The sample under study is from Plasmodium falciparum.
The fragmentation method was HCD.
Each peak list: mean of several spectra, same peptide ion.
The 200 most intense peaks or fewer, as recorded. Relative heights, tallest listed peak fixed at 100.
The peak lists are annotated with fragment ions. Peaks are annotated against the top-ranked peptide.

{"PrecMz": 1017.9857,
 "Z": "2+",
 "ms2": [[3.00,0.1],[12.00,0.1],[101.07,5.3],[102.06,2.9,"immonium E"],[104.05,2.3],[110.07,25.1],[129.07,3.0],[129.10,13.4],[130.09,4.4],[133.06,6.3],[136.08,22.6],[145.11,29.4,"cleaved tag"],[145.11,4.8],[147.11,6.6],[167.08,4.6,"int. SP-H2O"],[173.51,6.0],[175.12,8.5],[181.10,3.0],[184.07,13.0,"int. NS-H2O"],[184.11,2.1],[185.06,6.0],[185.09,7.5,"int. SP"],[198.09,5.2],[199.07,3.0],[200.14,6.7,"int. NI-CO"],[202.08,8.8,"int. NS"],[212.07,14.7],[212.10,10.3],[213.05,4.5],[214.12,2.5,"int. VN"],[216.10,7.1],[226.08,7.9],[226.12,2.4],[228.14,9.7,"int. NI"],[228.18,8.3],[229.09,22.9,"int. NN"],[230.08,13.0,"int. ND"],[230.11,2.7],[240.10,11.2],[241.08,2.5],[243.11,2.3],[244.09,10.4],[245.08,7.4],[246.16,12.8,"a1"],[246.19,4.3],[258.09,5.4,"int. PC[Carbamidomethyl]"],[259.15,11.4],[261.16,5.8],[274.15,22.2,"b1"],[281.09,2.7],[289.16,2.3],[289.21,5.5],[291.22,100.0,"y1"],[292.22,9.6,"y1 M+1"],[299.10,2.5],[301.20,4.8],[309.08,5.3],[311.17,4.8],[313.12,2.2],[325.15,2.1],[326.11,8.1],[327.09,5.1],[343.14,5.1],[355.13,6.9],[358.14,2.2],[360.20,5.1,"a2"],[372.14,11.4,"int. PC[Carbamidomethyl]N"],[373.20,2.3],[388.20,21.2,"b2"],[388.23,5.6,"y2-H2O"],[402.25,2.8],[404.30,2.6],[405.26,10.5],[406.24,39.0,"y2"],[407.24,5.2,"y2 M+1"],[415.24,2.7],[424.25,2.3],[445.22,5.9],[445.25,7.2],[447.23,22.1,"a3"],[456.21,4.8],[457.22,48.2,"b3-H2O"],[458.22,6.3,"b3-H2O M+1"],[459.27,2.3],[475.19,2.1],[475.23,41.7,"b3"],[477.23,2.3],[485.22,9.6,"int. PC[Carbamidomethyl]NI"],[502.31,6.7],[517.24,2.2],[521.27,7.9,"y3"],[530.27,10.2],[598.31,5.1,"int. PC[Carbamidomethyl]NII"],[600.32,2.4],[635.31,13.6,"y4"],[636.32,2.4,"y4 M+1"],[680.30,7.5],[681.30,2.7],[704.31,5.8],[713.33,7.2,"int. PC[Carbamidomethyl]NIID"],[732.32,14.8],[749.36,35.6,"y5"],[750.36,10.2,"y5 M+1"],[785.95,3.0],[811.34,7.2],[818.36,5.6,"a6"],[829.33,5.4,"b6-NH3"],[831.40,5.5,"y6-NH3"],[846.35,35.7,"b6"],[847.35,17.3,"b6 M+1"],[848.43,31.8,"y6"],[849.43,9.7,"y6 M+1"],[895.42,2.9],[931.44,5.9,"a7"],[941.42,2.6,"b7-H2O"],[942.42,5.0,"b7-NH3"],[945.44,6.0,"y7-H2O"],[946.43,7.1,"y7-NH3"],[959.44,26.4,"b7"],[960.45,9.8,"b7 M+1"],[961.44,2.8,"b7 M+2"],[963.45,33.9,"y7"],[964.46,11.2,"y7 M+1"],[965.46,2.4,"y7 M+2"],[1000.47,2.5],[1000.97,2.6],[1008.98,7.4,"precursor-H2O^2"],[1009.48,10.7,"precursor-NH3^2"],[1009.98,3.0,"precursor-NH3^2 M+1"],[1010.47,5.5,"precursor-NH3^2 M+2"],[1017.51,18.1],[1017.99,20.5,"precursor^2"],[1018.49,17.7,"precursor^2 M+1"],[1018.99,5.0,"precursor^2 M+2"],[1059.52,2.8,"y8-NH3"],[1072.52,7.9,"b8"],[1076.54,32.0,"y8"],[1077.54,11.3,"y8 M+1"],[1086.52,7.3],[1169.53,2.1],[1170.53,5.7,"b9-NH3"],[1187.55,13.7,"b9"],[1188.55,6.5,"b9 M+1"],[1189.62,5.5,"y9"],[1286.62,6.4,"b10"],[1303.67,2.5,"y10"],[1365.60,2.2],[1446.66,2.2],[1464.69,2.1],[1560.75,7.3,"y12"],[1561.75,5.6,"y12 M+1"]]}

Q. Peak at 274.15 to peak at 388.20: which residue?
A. Between the peaks lies a gap of 114.05, matching asparagine (N), for which the residue mass is 114.04.

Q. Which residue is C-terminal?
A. K, that is, lysine.

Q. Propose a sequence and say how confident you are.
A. [iTRAQ4plex]-ENSPC[Carbamidomethyl]NIIDVNNDDK[iTRAQ4plex]
Posterior probability: 99%
Not ruled out: none

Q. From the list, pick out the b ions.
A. b1, b2, b3, b6, b7, b8, b9 and b10.

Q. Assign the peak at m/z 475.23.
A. Peak at m/z 475.23, assigned b3: the first 3 residues (ENS), charge 1+.